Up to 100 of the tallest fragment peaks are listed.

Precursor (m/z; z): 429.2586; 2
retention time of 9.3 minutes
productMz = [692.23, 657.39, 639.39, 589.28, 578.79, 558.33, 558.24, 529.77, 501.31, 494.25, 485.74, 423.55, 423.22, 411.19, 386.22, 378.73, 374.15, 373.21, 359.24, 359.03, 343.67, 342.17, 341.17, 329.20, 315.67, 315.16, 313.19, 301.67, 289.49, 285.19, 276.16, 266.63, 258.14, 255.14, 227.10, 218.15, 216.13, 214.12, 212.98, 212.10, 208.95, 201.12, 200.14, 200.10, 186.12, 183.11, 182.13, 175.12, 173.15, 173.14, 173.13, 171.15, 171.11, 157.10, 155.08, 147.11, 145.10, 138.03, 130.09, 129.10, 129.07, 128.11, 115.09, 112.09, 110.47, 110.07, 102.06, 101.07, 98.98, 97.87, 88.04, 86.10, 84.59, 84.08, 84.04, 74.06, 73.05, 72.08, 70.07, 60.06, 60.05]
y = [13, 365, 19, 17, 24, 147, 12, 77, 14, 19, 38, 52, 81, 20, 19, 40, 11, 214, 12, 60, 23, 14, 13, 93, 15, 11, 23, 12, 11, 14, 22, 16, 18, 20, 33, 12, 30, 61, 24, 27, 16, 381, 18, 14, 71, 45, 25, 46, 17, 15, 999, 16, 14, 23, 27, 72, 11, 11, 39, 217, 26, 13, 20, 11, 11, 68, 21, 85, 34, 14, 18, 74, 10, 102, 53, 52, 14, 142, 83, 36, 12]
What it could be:
1) TVVGKPEK | secure, 99%
PTMs: none; Calculated mass: 856.5018 Da; Mass error: +1.0 ppm; Bond coverage: 7 of 7; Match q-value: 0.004; Protein match: Haloacid dehalogenase-like hydrolase domain-containing protein 2 (HDHD2, Q3ZCH9); Specificity: one end was not made by the enzyme
Labelled peaks: 147.11 is y1, 276.16 is y2, 373.21 is y3, 501.31 is y4, 558.33 is y5, 657.39 is y6, 329.20 is y6 2+, 378.73 is y7 2+, 201.12 is b2, 129.10 is y1-H2O, 130.09 is y1-NH3, 258.14 is y2-H2O, 183.11 is b2-H2O, 74.06 is a1, 173.13 is a2, 157.10 is int VG, 186.12 is int GK, 227.10 is int PE, 285.19 is int VGK, 70.07 is immonium P, 72.08 is immonium V, 84.04 is immonium E-H2O, 84.08 is immonium K-NH3, 102.06 is immonium E

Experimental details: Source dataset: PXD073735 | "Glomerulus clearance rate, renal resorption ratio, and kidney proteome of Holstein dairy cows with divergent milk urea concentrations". Species of origin: Bos taurus. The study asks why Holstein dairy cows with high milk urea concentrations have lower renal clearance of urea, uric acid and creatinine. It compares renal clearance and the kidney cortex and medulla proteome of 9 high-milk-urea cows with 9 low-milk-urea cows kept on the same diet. Proteins were proteolysed with trypsin. Analysis was carried out on Q Exactive HF.